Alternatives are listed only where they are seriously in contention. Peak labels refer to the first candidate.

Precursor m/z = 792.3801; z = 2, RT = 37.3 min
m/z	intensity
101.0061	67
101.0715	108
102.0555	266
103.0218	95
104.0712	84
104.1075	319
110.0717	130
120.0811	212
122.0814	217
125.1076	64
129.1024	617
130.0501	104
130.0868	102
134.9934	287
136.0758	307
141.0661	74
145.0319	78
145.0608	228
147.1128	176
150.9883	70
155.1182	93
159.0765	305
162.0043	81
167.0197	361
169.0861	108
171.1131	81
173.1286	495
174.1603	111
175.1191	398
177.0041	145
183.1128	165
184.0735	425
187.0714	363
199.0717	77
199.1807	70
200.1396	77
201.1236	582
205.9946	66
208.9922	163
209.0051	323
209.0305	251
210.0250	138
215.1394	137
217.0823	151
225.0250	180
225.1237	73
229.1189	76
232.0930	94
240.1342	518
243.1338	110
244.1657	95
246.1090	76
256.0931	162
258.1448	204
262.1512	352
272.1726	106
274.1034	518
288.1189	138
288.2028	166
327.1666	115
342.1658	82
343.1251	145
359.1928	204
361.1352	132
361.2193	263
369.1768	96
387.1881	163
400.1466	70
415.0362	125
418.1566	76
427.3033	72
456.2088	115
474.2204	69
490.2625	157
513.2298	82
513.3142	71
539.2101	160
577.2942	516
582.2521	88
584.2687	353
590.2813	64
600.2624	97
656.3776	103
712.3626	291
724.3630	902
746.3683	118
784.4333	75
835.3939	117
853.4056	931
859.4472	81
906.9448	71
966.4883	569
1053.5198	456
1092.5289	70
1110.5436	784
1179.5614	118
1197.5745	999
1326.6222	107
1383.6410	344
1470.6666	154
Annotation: y11+ 1197.5745, y7+ 853.4056, y6+ 724.3630, y10+ 1110.5436, b2+ 201.1236, y8+ 966.4883, b3-H2O+ 240.1342, SGE internal 274.1034, y5+ 577.2942, a2+ 173.1286, y9+ 1053.5198, y1+ 175.1191, GE internal 187.0714, y2+ 262.1512, y13+ 1383.6410, GE-CO internal 159.0765, immonium E 102.0555, y3+ 361.2193, SG internal 145.0608, immonium F 120.0811, a4+ 359.1928, b3+ 258.1448, b2-H2O+ 183.1128, b4+ 387.1881, SGE-H2O internal 256.0931, y4+ 490.2625, y14+ 1470.6666, ES internal 217.0823, LE-CO internal 215.1394, SGES internal 361.1352, y11-H2O+ 1179.5614, y7-H2O+ 835.3939, b5-H2O+ 456.2088, LE internal 243.1338, y12+ 1326.6222, b7-H2O+ 600.2624, b4-H2O+ 369.1768, SGS internal 232.0930, b6-H2O+ 513.2298, ES-H2O internal 199.0717, EV internal 229.1189, LE-H2O internal 225.1237, y10-H2O+ 1092.5289, b5+ 474.2204, y11-H2O++ 590.2813
Proposed peptide: LSGESGSLEFSEVSR, 0.99
Elemental formula: C66H106N18O27 | Error: -1.2 ppm | Backbone bonds with an ion: 14 of 14 | Residues the ladder does not order: none

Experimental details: The sample was sourced from Macrostomum lignano. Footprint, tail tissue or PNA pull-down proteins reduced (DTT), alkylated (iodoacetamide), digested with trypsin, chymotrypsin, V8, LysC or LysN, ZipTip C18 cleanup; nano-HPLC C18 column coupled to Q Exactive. Conditions of this sample: strain: DV1. Proteins were proteolysed with trypsin. Fragment spectra were generated by HCD and measured on Q Exactive.